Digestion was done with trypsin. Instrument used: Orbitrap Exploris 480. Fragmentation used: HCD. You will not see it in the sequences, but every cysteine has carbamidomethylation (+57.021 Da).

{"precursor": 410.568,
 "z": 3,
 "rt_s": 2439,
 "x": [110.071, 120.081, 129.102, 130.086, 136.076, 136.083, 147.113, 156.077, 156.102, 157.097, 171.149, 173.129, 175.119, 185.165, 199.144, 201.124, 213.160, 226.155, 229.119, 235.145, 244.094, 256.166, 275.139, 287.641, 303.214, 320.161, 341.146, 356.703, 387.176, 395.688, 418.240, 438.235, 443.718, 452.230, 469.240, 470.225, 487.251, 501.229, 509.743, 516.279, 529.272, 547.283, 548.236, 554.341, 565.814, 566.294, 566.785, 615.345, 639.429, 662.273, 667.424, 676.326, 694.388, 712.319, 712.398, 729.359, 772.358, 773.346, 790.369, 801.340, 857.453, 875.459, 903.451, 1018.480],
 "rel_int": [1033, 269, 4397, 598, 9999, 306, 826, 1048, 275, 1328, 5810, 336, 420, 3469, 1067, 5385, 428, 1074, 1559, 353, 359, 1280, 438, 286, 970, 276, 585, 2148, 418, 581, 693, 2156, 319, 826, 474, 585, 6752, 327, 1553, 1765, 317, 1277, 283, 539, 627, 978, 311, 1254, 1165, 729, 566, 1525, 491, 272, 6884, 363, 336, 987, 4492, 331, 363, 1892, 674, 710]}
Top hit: VVGVYPKPNEK
Confidence in the match: 0.99
Lower-ranked matches: -
PTMs: none
Chemical formula: C57H92N14O16
Bonds covered: 8 of 10
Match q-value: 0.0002
Order taken from the database: P8-E10
Peak assignments: {"129.102": "y1-H2O+", "130.086": "y1-NH3+", "136.076": "imm. Y", "147.113": "y1+", "157.097": "int. VG", "171.149": "a2+", "199.144": "b2+", "226.155": "int. PK", "244.094": "int. NE", "256.166": "b3+", "320.161": "int. GVY", "341.146": "int. PNE", "356.703": "y6++", "438.235": "y7++", "469.240": "y4-H2O+", "470.225": "y4-NH3+", "487.251": "y4+", "516.279": "y9++", "565.814": "y10++", "566.294": "int. PKPNE", "615.345": "b6+", "694.388": "y6-H2O+", "712.398": "y6+", "857.453": "y7-H2O+", "875.459": "y7+"}
Probably co-isolated: VIDINEEDRK, charge 3, m/z 410.88; its peaks: b2+ 213.160, y2+ 303.214, y3+ 418.240, y4+ 547.283, y5+ 676.326, y6+ 790.369, y7+ 903.451, y8+ 1018.480